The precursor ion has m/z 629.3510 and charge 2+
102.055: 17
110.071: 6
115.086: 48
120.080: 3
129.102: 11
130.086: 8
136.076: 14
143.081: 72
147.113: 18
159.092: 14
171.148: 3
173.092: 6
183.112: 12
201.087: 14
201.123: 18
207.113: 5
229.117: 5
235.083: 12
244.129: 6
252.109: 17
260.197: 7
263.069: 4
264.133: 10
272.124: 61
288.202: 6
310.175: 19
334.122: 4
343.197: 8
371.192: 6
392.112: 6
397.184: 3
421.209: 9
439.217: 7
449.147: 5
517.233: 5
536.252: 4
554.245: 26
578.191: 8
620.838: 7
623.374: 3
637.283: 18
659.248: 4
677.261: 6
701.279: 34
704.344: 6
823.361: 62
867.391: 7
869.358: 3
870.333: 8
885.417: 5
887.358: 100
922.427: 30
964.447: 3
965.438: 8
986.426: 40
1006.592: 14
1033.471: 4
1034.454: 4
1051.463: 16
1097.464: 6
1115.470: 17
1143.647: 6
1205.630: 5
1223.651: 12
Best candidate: NHGQVVSYLLK (0.90)
Formula: C57H92N16O16 | Calculated mass: 1256.6877 Da | Mass error: -0.2 ppm | Bond coverage: 7 of 10 | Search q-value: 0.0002 | Observed mass: 1256.687 Da | Residues the ladder does not order: G3-V5, S7-Y8
Assignments: imm(H) (110.071); y1-H2O (129.102); y1-NH3 (130.086); imm(Y) (136.076); y1 (147.113); b2-NH3 (235.083); b2 (252.109); y2 (260.197); b5 (536.252); parent-NH3++ (620.838); y5 (623.374); b7-H2O (704.344); b8 (885.417); y9 (1006.592); y10 (1143.647)

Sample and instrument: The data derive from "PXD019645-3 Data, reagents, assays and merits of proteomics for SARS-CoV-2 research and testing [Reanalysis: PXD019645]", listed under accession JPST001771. Conditions of this sample: material: cells. Cleavage enzyme: trypsin. The data come from Orbitrap Fusion Lumos.